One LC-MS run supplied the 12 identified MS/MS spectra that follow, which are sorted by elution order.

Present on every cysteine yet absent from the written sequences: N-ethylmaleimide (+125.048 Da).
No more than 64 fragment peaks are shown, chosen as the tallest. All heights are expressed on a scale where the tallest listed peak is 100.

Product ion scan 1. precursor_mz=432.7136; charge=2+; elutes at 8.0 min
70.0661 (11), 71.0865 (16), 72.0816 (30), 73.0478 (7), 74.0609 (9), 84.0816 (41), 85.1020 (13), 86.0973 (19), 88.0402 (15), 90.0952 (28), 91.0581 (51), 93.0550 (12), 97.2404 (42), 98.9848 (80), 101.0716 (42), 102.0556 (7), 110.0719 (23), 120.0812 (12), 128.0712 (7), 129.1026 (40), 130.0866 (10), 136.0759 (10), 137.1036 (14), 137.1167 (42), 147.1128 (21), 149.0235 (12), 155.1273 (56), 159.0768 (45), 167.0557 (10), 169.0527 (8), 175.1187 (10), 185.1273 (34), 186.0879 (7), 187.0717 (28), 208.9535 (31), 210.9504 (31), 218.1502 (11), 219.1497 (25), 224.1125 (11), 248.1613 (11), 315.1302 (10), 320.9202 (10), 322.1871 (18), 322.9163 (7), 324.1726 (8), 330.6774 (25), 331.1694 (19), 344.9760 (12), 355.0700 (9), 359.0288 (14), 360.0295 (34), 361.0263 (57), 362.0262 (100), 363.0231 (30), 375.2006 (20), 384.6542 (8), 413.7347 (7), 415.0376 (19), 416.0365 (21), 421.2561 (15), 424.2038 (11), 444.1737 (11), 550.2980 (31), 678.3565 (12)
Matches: {"DAQEVHR[+10.0083]": "confident, 99%"}
Mods: a heavy SILAC label on R7
Monoisotopic mass: 863.4125 Da
Backbone bonds with an ion: 6 of 6
Neutral mass: 863.413 Da
Assignments:
72.0816: V immonium
88.0402: a(1)
101.0716: Q immonium
102.0556: E immonium
110.0719: H immonium
159.0768: a(2)
185.1273: y(1)
187.0717: b(2)
315.1302: b(3)
322.1871: y(2)
330.6774: y(5)-H2O^2
331.1694: y(5)-NH3^2
375.2006: y(6)^2
421.2561: y(3)
424.2038: precursor-NH3^2
444.1737: b(4)
550.2980: y(4)
678.3565: y(5)

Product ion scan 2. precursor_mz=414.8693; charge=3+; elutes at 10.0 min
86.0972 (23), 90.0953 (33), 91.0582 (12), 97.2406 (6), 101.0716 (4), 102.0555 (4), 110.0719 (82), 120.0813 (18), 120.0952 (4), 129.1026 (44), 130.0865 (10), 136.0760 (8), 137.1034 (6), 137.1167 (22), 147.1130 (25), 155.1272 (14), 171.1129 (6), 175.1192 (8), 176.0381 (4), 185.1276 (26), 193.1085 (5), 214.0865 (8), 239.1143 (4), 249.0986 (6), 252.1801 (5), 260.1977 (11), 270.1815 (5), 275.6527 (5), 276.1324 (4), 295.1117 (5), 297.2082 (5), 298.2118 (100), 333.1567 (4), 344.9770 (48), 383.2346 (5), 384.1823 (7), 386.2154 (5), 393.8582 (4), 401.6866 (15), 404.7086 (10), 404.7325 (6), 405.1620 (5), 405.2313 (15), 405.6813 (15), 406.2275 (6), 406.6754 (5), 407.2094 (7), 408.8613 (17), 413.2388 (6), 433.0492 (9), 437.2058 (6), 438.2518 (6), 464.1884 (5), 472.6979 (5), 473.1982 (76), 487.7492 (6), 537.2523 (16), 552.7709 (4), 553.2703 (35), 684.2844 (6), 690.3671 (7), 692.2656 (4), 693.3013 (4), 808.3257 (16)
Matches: {"HMR[+10.0083]EEHDIR[+10.0083]": "confident, 99%"}
Mods: a heavy SILAC label on R3 and a heavy SILAC label on R9
Monoisotopic mass: 1241.5838 Da
Backbone bonds with an ion: 6 of 8
Neutral mass: 1241.586 Da
Assignments:
86.0972: L/I immonium
102.0555: E immonium
110.0719: H immonium
185.1276: y(1)
275.6527: y(4)^2
298.2118: y(2)
406.6754: b(6)-H2O^2
408.8613: precursor-H2O^3
413.2388: y(3)
464.1884: b(7)-H2O^2
473.1982: b(7)^2
487.7492: y(7)^2
553.2703: y(8)^2
693.3013: b(5)

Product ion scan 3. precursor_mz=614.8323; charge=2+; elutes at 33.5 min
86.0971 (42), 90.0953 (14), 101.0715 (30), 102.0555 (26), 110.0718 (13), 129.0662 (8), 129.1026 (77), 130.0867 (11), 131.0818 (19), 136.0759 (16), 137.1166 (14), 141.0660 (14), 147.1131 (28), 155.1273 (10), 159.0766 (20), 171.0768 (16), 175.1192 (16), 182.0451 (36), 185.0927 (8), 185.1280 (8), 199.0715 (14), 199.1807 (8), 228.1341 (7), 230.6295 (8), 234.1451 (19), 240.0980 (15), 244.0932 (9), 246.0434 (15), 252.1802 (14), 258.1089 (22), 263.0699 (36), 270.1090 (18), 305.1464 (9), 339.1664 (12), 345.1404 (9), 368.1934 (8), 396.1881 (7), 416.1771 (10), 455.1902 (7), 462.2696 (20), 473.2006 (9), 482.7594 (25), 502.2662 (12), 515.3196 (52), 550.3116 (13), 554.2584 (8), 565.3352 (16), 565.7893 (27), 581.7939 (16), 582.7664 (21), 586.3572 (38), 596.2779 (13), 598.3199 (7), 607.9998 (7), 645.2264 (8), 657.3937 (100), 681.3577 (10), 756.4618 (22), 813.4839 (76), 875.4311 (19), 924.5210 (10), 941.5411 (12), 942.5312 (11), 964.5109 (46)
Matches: {"ASQ[+0.9840]QGVAAPATVK": "fairly confident, 95%"}
Mods: deamidation on Q3
Monoisotopic mass: 1227.6459 Da
Backbone bonds with an ion: 8 of 12
Neutral mass: 1227.650 Da
Assignments:
101.0715: Q immonium
129.1026: y(1)-H2O
130.0867: y(1)-NH3
131.0818: a(2)
141.0660: b(2)-H2O
147.1131: y(1)
159.0766: b(2)
228.1341: internal GVA
270.1090: b(3)-H2O
345.1404: internal SQ[+0.9840]Q
416.1771: b(4)
455.1902: b(5)-H2O
462.2696: y(10)-H2O^2
473.2006: b(5)
515.3196: y(5)
554.2584: b(6)-H2O
586.3572: y(6)
657.3937: y(7)
756.4618: y(8)
813.4839: y(9)
924.5210: y(10)-NH3
941.5411: y(10)

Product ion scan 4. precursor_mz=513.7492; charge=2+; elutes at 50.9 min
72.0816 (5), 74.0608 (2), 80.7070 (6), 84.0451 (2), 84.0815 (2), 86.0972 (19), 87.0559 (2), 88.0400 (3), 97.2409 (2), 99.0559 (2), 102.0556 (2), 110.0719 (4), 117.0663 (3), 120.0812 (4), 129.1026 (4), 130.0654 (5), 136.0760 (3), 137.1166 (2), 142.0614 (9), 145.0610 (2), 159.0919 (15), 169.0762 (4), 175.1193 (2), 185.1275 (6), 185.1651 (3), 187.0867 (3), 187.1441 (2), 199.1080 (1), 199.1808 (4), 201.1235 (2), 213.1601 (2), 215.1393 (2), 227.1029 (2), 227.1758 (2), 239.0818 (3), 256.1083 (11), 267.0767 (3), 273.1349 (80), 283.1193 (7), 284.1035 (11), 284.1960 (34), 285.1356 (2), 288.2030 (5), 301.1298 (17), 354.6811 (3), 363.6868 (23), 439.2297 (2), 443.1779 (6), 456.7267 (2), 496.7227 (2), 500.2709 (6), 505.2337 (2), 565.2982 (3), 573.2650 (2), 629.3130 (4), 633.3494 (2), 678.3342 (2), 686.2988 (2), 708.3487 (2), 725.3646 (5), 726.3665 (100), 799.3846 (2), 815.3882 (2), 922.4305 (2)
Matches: {"NWPETDVR[+10.0083]": "confident, 99%"}
Mods: a heavy SILAC label on R8
Monoisotopic mass: 1025.4806 Da
Backbone bonds with an ion: 6 of 7
Neutral mass: 1025.484 Da
Assignments:
72.0816: V immonium
74.0608: T immonium
84.0451: E-H2O immonium
87.0559: a(1)
88.0400: D immonium
102.0556: E immonium
159.0919: W immonium
185.1275: y(1)
199.1080: internal PE-CO
227.1029: internal PE
273.1349: a(2)
283.1193: b(2)-H2O
284.1035: b(2)-NH3
284.1960: y(2)
301.1298: b(2)
354.6811: y(6)-H2O^2
363.6868: y(6)^2
443.1779: internal PETD
456.7267: y(7)^2
500.2709: y(4)
505.2337: precursor-NH3^2
629.3130: y(5)
726.3665: y(6)

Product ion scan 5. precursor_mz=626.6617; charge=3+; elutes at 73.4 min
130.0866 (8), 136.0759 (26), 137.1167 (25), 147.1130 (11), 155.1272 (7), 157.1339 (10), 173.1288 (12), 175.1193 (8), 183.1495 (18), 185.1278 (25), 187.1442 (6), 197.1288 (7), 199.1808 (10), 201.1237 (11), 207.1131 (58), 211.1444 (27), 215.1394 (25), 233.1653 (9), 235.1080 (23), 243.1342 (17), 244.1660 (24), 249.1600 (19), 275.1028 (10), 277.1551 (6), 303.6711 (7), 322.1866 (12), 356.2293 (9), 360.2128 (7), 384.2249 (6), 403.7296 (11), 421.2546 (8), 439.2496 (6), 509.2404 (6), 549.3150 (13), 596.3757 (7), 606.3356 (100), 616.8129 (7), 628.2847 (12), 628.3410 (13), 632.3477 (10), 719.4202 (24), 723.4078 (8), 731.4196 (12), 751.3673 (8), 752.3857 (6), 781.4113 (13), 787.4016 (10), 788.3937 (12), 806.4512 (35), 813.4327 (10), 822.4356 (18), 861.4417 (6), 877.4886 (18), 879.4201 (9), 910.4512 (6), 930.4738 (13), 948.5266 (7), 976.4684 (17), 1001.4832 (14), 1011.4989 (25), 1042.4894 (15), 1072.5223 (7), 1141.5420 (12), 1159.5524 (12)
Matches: {"SFEDK[+8.0142]PFAAASIGQVHR[+10.0083]": "confident, 99%"}
Mods: a heavy SILAC label on K5 and a heavy SILAC label on R17
Monoisotopic mass: 1876.9551 Da
Backbone bonds with an ion: 11 of 16
Neutral mass: 1876.963 Da
Assignments:
173.1288: internal SI-CO
185.1278: y(1)
201.1237: internal SI
207.1131: a(2)
235.1080: b(2)
303.6711: y(5)^2
322.1866: y(2)
360.2128: y(6)^2
403.7296: y(7)^2
421.2546: y(3)
439.2496: y(8)^2
549.3150: y(4)
606.3356: y(5)
632.3477: y(12)^2
719.4202: y(6)
806.4512: y(7)
813.4327: y(15)-H2O^2
822.4356: y(15)^2
877.4886: y(8)
948.5266: y(9)
1001.4832: b(9)
1072.5223: b(10)
1141.5420: b(11)-H2O
1159.5524: b(11)

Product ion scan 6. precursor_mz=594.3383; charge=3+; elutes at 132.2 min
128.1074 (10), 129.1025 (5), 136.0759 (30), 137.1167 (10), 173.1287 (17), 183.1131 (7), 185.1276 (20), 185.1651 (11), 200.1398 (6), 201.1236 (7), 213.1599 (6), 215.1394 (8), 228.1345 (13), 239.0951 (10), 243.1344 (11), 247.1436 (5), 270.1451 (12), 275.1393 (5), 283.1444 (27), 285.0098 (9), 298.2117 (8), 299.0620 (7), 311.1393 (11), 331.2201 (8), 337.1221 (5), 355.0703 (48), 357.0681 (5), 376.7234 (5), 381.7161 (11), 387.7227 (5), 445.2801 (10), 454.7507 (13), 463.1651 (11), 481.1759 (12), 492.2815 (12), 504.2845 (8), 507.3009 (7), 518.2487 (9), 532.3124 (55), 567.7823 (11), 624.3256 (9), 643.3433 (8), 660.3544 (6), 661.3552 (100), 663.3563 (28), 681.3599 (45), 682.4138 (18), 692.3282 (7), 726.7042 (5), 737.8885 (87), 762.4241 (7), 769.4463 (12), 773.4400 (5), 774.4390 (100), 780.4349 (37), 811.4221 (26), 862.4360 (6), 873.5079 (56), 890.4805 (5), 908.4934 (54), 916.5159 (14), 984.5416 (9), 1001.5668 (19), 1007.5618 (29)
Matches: {"K[+8.0142]QELSSVQVLESFIR[+10.0083]": "confident, 99%"}
Mods: a heavy SILAC label on K1 and a heavy SILAC label on R15
Monoisotopic mass: 1779.9850 Da
Backbone bonds with an ion: 10 of 14
Neutral mass: 1779.993 Da
Assignments:
173.1287: internal LS-CO
183.1131: internal LS-H2O
185.1276: y(1)
185.1651: internal VL-CO
200.1398: internal VQ-CO
201.1236: internal LS
213.1599: internal VL
215.1394: internal EL-CO
228.1345: internal VQ
243.1344: internal EL
298.2117: y(2)
381.7161: b(7)-H2O^2
387.7227: y(6)^2
445.2801: y(3)
454.7507: b(8)^2
492.2815: y(8)-H2O^2
504.2845: b(9)^2
507.3009: b(4)
532.3124: y(4)
643.3433: y(5)-H2O
660.3544: b(12)-NH3^2
661.3552: y(5)
663.3563: b(6)-H2O
681.3599: b(6)
762.4241: b(7)-H2O
774.4390: y(6)
780.4349: b(7)
873.5079: y(7)
890.4805: b(8)-H2O
908.4934: b(8)
984.5416: y(8)-NH3
1001.5668: y(8)
1007.5618: b(9)

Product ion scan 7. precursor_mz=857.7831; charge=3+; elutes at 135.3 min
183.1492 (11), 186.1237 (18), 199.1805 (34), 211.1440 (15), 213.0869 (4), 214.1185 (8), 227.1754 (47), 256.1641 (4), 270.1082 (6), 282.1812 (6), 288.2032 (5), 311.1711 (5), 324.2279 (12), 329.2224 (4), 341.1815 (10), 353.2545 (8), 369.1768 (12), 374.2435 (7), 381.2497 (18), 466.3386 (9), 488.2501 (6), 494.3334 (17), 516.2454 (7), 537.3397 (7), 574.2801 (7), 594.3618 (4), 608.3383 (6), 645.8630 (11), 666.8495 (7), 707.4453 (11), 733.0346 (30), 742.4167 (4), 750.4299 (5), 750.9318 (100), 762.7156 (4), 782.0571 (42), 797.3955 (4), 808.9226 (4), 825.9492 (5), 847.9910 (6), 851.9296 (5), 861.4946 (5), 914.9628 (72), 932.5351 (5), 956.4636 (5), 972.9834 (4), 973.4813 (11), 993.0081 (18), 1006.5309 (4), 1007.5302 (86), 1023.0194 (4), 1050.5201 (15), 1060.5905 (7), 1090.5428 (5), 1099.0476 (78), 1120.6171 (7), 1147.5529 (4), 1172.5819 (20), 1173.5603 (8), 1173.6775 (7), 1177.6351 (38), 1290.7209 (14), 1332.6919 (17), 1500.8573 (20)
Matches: {"LIFPDGVPDNLRGNPELDNYLAK selected as M+1": "fairly confident, 90%"}
Mods: none
Monoisotopic mass: 2569.3177 Da
Backbone bonds with an ion: 7 of 22
Neutral mass: 2570.327 Da (M+1 peak)
Assignments:
199.1805: a(2)
227.1754: b(2)
270.1082: internal PDG
369.1768: internal PDGV
374.2435: b(3)
608.3383: y(5)
733.0346: y(20)^3
742.4167: b(7)
782.0571: y(21)^3
808.9226: y(14)^2
914.9628: y(16)^2
973.4813: b(18)-NH3^2
993.0081: y(18)^2
1050.5201: y(19)^2
1090.5428: y(20)-NH3^2
1099.0476: y(20)^2
1172.5819: y(21)^2

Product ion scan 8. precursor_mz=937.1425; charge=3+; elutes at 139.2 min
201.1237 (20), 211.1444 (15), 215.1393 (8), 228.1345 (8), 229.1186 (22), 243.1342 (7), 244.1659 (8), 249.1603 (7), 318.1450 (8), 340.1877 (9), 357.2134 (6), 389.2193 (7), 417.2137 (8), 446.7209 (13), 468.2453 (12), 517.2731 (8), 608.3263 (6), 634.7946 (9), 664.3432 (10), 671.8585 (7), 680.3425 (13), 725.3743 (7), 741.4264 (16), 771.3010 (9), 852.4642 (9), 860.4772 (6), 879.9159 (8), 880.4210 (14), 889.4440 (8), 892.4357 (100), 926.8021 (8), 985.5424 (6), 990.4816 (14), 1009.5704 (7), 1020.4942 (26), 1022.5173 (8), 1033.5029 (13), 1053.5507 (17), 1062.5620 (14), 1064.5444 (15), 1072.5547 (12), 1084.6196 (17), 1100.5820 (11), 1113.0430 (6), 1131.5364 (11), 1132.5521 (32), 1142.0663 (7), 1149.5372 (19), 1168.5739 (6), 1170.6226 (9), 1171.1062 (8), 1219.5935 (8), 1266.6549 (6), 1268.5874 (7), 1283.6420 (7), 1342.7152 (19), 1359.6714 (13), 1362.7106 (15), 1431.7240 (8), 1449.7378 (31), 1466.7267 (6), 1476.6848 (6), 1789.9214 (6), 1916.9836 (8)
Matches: {"LEQTLRPFVYDSPLEQPMFENVR selected as M+1": "confident, 99%"}
Mods: none
Monoisotopic mass: 2807.3953 Da
Backbone bonds with an ion: 11 of 22
Neutral mass: 2808.406 Da (M+1 peak)
Assignments:
211.1444: internal PL
215.1393: a(2)
243.1342: b(2)
340.1877: internal PLE
446.7209: y(7)^2
468.2453: internal PLEQ
517.2731: y(4)
664.3432: y(5)
680.3425: y(11)^2
725.3743: b(12)^2
741.4264: b(6)
892.4357: y(7)
985.5424: b(8)
1020.4942: y(8)
1084.6196: b(9)
1131.5364: y(9)-H2O
1149.5372: y(9)
1283.6420: y(21)^2
1359.6714: y(11)
1362.7106: b(11)
1431.7240: b(12)-H2O
1449.7378: b(12)
1916.9836: b(16)

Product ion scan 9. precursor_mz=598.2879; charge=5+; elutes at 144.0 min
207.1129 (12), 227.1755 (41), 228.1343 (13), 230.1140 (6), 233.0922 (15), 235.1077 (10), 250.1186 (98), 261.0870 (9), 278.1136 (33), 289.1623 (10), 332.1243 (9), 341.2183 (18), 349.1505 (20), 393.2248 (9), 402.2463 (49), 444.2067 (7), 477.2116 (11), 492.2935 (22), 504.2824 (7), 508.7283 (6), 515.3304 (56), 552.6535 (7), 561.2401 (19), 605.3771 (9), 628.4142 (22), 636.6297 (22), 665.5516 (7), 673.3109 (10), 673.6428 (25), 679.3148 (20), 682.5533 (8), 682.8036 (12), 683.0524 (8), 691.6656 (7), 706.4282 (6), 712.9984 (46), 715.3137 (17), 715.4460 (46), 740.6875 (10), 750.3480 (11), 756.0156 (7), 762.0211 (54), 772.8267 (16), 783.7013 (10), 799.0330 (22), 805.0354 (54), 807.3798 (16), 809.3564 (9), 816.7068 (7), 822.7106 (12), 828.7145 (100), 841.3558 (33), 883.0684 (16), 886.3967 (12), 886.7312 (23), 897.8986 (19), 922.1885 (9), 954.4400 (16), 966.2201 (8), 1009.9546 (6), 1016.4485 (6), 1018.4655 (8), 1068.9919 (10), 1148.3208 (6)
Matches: {"LINYAEFTQLLHDFHEEHAM[+15.9949]EAFR[+10.0083]": "confident, 99%"}
Mods: oxidation on M20 and a heavy SILAC label on R24
Monoisotopic mass: 2986.3947 Da
Backbone bonds with an ion: 16 of 23
Neutral mass: 2986.403 Da
Assignments:
207.1129: internal YA-CO
227.1755: b(2)
228.1343: internal IN
230.1140: internal TQ
235.1077: internal YA
250.1186: internal NY-CO
278.1136: internal NY
341.2183: b(3)
349.1505: internal NYA
444.2067: y(7)^2
477.2116: y(11)^3
492.2935: internal QLLH
504.2824: b(4)
508.7283: y(8)^2
561.2401: y(13)^3
636.6297: y(15)^3
679.3148: y(5)
712.9984: y(17)^3
715.3137: y(11)^2
750.3480: y(6)
762.0211: y(18)^3
772.8267: y(12)^2
805.0354: y(19)^3
809.3564: y(13)-CH4SO^2
828.7145: y(20)^3
841.3558: y(13)^2
883.0684: y(21)^3
897.8986: y(14)^2
954.4400: y(15)^2
1009.9546: y(16)-NH3^2
1016.4485: y(8)
1018.4655: y(16)^2
1068.9919: y(17)^2

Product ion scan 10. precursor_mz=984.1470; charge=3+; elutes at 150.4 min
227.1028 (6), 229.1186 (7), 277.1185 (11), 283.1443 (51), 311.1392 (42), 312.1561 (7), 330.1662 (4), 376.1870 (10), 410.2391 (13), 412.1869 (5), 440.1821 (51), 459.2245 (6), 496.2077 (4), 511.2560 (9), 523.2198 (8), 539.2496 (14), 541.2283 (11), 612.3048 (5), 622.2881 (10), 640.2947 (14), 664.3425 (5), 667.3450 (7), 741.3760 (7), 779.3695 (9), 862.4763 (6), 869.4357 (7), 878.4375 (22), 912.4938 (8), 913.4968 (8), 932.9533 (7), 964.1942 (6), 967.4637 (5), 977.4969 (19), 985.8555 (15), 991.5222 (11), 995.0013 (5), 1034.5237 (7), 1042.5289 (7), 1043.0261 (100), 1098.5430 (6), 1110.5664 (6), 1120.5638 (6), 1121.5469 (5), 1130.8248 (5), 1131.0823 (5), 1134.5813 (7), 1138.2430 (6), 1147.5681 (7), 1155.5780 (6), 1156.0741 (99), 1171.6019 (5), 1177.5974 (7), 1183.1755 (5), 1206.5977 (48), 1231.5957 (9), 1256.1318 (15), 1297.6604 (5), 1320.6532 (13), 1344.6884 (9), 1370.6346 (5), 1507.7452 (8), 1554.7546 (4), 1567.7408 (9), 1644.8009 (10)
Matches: {"YFEVTPEPPFVHYINTFQTTEPQR[+10.0083]": "confident, 99%"}
Mods: a heavy SILAC label on R24
Monoisotopic mass: 2949.4213 Da
Backbone bonds with an ion: 12 of 23
Neutral mass: 2949.419 Da
Assignments:
227.1028: internal PE
229.1186: internal EV
277.1185: internal FE
283.1443: a(2)
311.1392: b(2)
312.1561: y(5)-NH3^2
330.1662: internal EVT
376.1870: internal FEV
410.2391: y(3)
412.1869: a(3)
440.1821: b(3)
511.2560: a(4)
539.2496: b(4)
612.3048: a(5)
622.2881: b(5)-H2O
640.2947: b(5)
667.3450: internal PEPPFV
741.3760: y(6)
869.4357: y(7)
1043.0261: y(17)^2
1098.5430: y(18)-H2O^2
1147.5681: y(19)-NH3^2
1231.5957: y(10)
1256.1318: y(21)^2
1320.6532: y(22)^2
1344.6884: y(11)
1507.7452: y(12)
1644.8009: y(13)

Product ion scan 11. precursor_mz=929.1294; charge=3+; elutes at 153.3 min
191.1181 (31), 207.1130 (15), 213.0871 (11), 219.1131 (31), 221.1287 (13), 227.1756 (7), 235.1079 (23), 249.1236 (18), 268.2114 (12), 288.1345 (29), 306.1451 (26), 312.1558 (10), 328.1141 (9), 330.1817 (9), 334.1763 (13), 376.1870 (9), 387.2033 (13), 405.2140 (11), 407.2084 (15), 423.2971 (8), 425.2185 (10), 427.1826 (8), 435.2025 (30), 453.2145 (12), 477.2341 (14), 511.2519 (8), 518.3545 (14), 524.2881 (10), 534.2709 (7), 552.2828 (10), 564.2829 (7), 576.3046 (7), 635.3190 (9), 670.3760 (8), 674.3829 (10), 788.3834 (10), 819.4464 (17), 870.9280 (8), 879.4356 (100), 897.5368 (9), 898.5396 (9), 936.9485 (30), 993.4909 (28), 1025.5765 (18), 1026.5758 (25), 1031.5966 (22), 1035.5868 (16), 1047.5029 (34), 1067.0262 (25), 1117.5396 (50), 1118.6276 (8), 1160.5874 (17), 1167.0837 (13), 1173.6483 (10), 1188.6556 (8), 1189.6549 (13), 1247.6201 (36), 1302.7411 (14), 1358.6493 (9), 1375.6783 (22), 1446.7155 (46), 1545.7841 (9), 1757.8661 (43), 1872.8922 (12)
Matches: {"AFSFVTFLDPDVAQSLCGEDHIIK[+8.0142]": "confident, 99%"}
Mods: a heavy SILAC label on K24
Monoisotopic mass: 2784.3560 Da
Backbone bonds with an ion: 17 of 23
Neutral mass: 2784.366 Da
Assignments:
191.1181: a(2)
207.1130: internal FS-CO
213.0871: internal DP
219.1131: b(2)
221.1287: internal TF-CO
227.1756: internal II
235.1079: internal FS
249.1236: internal TF
268.2114: y(2)
288.1345: b(3)-H2O
306.1451: b(3)
312.1558: internal PDV
328.1141: internal DPD
334.1763: internal SFV
376.1870: internal FLD
425.2185: a(4)
427.1826: internal DPDV
435.2025: b(4)-H2O
453.2145: b(4)
477.2341: internal TFLD
511.2519: internal PDVAQ
518.3545: y(4)
524.2881: a(5)
534.2709: b(5)-H2O
552.2828: b(5)
635.3190: b(6)-H2O
819.4464: y(7)
870.9280: y(15)-NH3^2
879.4356: y(15)^2
936.9485: y(16)^2
993.4909: y(17)^2
1047.5029: y(8)
1067.0262: y(18)^2
1117.5396: y(19)^2
1160.5874: y(9)
1167.0837: y(20)^2
1247.6201: y(10)
1358.6493: y(11)-NH3
1375.6783: y(11)
1446.7155: y(12)
1545.7841: y(13)
1757.8661: y(15)
1872.8922: y(16)

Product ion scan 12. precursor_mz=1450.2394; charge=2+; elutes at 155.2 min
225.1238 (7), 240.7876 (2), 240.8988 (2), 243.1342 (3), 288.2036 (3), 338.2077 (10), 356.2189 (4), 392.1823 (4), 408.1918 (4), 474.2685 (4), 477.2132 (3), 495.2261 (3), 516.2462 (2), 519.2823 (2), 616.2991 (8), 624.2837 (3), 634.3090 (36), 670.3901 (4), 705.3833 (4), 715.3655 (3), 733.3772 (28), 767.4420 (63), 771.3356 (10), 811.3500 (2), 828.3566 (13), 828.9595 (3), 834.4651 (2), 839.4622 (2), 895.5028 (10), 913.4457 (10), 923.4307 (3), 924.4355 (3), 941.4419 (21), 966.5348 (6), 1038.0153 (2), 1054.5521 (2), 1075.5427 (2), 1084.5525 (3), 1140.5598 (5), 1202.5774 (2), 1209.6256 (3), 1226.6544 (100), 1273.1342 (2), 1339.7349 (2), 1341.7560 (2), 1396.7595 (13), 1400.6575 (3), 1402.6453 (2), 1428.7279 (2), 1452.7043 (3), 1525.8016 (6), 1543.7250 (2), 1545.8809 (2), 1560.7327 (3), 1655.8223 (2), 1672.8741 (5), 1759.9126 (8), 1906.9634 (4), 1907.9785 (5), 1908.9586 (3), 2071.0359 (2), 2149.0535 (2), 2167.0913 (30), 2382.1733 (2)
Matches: {"[+42.0106]-LSLYDVPYFSFEGIPYAQPPVGELR": "fairly confident, 85%", "none of these": "doubtful, 15%"}
Mods: acetylation on the N-terminus
Monoisotopic mass: 2898.4480 Da
Backbone bonds with an ion: 18 of 24
Neutral mass: 2898.464 Da
Assignments:
225.1238: b(2)-H2O
243.1342: b(2)
288.2036: y(2)
338.2077: b(3)-H2O
356.2189: b(3)
392.1823: internal LYD
408.1918: internal PYF
474.2685: y(4)
495.2261: internal PYFS
519.2823: b(4)
616.2991: b(5)-H2O
634.3090: b(5)
670.3901: y(6)
705.3833: a(6)
715.3655: b(6)-H2O
733.3772: b(6)
767.4420: y(7)
771.3356: internal PYFSFE
895.5028: y(8)
966.5348: y(9)
1075.5427: y(19)-NH3^2
1140.5598: b(9)
1209.6256: y(11)-NH3
1226.6544: y(11)
1339.7349: y(12)
1396.7595: y(13)
1525.8016: y(14)
1560.7327: b(13)
1672.8741: y(15)
1759.9126: y(16)
1906.9634: y(17)
1907.9785: y(17) iso1
2167.0913: y(19)

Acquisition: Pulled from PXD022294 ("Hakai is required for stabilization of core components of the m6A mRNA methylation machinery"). This sample is of Drosophila melanogaster origin. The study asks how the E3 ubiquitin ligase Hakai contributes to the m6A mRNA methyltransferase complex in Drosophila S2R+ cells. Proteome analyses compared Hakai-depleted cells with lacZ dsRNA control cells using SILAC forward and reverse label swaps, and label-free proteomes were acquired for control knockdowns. Recorded for this sample: strain: S2R+; material: cells; silac mix: Hakai knockdown (heavy) vs lacZ control knockdown (light), forward. Digestion of the proteins employed trypsin. Acquisition details: instrument Q Exactive Plus, fragmentation HCD.